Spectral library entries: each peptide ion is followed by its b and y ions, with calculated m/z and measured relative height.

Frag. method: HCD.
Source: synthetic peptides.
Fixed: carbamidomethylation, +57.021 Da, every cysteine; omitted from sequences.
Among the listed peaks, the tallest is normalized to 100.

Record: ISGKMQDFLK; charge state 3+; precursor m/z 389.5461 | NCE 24
147.113	9 (y1);
201.123	3 (b2);
260.197	3 (y2);
407.265	6 (y3);
455.247	8 (y7^2);
483.758	16 (y8^2);
522.292	3 (y4);
527.273	100 (y9^2);
650.351	6 (y5);
781.391	17 (y6);
907.434	4 (b8);
909.486	1 (y7)

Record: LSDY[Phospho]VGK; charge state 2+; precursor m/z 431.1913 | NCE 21
147.113	2 (y1);
201.123	25 (b2);
204.134	4 (y2);
303.203	4 (y3);
316.150	2 (b3);
374.649	4 (y6^2);
546.232	7 (y4);
559.180	3 (b4);
658.248	2 (b5);
661.259	66 (y5);
748.291	100 (y6)

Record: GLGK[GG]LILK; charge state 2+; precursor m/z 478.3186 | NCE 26
147.113	26 (y1);
171.113	21 (b2);
228.134	4 (b3);
260.197	19 (y2);
364.755	6 (y5^2);
373.281	7 (y3);
393.266	20 (y6^2);
405.266	4 (b7^2);
449.808	25 (y7^2);
470.272	6 (b4);
486.365	10 (y4);
583.356	5 (b5);
696.440	12 (b6);
728.503	14 (y5);
785.524	100 (y6);
809.524	18 (b7)

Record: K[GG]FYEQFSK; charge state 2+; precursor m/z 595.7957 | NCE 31
147.113	12 (y1);
234.145	23 (y2);
381.213	21 (y3);
390.214	11 (b2);
509.272	17 (y4);
553.277	11 (b3);
638.314	26 (y5);
682.320	5 (b4);
801.378	100 (y6);
810.378	8 (b5);
948.446	50 (y7);
957.446	4 (b6);
1044.479	3 (b7)